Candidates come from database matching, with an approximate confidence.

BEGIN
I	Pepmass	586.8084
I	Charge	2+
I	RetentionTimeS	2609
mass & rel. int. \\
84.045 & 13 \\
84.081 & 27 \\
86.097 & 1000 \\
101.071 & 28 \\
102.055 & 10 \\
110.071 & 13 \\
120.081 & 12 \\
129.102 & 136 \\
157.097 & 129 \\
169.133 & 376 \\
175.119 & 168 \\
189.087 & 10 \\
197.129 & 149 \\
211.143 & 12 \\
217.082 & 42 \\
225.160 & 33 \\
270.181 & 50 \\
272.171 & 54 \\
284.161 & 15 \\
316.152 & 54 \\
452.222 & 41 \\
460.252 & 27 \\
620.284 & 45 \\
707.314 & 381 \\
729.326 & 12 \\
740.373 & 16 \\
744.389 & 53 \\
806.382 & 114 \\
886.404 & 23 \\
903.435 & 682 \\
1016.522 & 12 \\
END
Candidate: GVIPVSC[+57.0215]GIDR
Posterior probability: 0.99
Other contenders: none
Monoisotopic mass: 1171.6019 Da
Residues whose order the peaks leave open: G1-V2, G8-D10
Annotation: L/I immonium 86.097 | a2 129.102 | b2 157.097 | int. PV-CO 169.133 | y1 175.119 | int. PV 197.129 | int. IP 211.143 | b3 270.181 | int. PVS 284.161 | y8^2 452.222 | y4 460.252 | y5 620.284 | y6 707.314 | y7 806.382 | y8-NH3 886.404 | y8 903.435 | y9 1016.522

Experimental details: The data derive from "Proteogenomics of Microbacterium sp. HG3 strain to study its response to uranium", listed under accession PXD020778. The sample was obtained from Microbacterium sp. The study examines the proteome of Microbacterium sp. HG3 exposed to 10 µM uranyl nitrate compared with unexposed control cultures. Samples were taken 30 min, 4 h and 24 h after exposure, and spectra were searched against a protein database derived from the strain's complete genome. Sample conditions: strain: HG3. The protein sample was treated with trypsin for digestion. These spectra were measured on Q Exactive HF.